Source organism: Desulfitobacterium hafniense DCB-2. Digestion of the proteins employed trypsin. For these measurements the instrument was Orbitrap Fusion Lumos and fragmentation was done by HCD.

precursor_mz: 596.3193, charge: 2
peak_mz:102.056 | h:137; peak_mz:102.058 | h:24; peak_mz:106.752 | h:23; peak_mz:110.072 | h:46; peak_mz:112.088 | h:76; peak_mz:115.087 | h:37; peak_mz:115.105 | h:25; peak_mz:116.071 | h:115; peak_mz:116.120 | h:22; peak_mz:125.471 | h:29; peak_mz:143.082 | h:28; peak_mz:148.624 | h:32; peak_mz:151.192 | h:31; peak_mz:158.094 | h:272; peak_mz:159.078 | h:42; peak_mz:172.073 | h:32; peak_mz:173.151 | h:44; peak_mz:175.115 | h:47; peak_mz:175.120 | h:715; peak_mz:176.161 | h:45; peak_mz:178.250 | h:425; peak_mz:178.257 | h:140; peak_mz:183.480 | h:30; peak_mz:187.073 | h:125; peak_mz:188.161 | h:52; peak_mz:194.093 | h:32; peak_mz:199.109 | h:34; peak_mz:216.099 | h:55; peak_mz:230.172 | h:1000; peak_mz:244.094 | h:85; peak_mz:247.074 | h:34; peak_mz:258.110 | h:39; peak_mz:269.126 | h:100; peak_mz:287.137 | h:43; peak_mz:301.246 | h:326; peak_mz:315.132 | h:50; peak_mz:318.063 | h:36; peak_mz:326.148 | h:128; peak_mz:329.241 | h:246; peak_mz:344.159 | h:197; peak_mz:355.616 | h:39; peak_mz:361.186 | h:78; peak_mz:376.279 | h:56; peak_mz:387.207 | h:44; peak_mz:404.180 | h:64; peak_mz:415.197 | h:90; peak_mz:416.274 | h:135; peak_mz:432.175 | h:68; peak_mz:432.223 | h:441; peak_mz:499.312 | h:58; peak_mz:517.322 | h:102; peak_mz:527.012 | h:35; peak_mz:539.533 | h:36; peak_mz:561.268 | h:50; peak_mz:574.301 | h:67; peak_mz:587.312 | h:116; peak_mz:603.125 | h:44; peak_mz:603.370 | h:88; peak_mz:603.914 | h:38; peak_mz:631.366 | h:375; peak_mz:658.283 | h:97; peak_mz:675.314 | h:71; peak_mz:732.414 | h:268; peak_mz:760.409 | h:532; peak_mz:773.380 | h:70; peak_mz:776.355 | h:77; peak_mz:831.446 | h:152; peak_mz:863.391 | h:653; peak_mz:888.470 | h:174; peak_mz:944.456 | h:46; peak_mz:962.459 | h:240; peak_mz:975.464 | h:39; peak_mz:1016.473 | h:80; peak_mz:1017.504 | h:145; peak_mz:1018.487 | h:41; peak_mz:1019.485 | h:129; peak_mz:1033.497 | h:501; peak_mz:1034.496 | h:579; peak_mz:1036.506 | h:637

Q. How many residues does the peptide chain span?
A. Its length is 9 residues.

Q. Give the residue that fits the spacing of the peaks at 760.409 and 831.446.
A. The spacing of 71.037 matches alanine (A), whose residue mass is 71.037.

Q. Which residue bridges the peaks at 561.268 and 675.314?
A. The step is 114.046; asparagine (N) has residue mass 114.043 and matches it.

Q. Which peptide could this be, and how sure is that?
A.
- (+229.16)-VSTNEAGER, 99%

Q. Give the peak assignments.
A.
* 102.056 = immonium E
* 112.088 = immonium R-NH3
* 158.094 = y1-NH3
* 159.078 = internal-GE-CO
* 175.120 = y1
* 187.073 = internal-GE
* 216.099 = internal-TN
* 230.172 = cleaved tag
* 244.094 = internal-NE
* 258.110 = internal-EAG
* 287.137 = y2-NH3
* 301.246 = a1
* 315.132 = internal-NEA
* 329.241 = b1
* 344.159 = y3-NH3
* 361.186 = y3
* 415.197 = y4-NH3
* 416.274 = b2
* 432.175 = internal-STNE
* 432.223 = y4
* 499.312 = b3-H2O
* 517.322 = b3
* 561.268 = y5
* 587.312 = precursor-H2O^2+
* 603.370 = a4
* 631.366 = b4
* 658.283 = y6-NH3
* 675.314 = y6
* 732.414 = a5
* 760.409 = b5
* 776.355 = y7
* 831.446 = b6
* 863.391 = y8
* 888.470 = b7
* 1017.504 = b8